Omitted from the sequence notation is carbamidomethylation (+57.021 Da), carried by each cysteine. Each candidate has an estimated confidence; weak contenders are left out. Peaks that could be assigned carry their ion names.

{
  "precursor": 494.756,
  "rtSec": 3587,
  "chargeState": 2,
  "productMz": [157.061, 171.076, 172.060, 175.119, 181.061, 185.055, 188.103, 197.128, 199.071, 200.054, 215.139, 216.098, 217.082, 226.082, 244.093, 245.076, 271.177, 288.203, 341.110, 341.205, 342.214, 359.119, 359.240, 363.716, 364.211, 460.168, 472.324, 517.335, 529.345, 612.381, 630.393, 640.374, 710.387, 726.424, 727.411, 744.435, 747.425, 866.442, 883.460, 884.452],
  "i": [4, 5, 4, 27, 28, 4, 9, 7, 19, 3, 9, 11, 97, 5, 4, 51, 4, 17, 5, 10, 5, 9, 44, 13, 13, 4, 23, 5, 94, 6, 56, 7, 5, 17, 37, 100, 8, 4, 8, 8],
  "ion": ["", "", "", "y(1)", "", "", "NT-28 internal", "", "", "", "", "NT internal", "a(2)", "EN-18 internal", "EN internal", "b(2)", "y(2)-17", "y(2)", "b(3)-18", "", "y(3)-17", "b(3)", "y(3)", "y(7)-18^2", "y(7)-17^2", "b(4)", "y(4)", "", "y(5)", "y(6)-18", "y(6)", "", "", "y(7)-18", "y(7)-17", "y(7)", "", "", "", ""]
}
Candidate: DENTGLALR (0.99)
Monoisotopic mass: 987.4985 Da; Matched intensity: 82%; Bond coverage: 7 of 8; Protein: Alkyl hydroperoxide reductase C (ahpC1, O66779); Location: 130-138; Protein's organism: Aquifex aeolicus; Termini: one end was not made by the enzyme; Order not fixed by the main ion series: D1-E2

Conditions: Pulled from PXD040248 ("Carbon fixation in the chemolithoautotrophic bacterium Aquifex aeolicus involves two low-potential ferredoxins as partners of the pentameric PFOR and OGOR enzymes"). In terms of species, the sample is from Aquifex aeolicus. Sample conditions: strain: VF5; material: cells; medium: SME mineral medium with thiosulfate under H2/CO2; time: late exponential phase; extract: total protein extract (5% SDS), S-Trap digestion. Proteins were subjected to digestion with trypsin. Instrument used: Q Exactive. Fragmentation used: HCD.